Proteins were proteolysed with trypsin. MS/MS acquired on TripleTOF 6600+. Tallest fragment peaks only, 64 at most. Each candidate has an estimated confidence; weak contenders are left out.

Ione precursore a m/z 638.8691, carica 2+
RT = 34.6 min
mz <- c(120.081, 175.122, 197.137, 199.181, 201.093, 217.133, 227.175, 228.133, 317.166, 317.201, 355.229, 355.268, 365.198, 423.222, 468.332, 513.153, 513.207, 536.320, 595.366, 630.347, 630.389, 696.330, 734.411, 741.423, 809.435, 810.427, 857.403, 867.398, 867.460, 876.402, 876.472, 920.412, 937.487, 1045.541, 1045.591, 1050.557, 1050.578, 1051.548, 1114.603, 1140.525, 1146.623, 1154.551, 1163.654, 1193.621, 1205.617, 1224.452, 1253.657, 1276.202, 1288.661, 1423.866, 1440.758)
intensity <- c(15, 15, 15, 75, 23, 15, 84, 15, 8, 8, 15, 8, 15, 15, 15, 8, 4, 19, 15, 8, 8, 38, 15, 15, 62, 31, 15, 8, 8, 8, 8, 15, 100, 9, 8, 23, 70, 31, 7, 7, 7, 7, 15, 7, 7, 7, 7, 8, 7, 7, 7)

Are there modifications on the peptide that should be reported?
Yes: carbamidomethylation on C6.

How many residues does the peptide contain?
It contains 10 residues.

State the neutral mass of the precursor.
It is 1275.724 Da, since (m/z − 1.00728) × 2 gives that value.

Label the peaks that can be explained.
ion	m/z
imm(F)	120.08
a2	199.18
b2	227.18
y3	423.22
precursor-NH3²⁺	630.35
y5	696.33
b6	741.42
y6	809.44
y7	937.49
y8	1050.56
y9-NH3	1146.62
y9	1163.65

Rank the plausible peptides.
LLLQLC[Carbamidomethyl]LFEK [very strong]

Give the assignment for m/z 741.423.
m/z 741.423 is due to b6, that is, the first 6 residues (LLLQLC), charge 1+.

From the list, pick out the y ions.
y3, y5, y6, y7, y8 and y9.

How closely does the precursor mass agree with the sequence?
Calc. m/z 638.8703, error -1.9 ppm.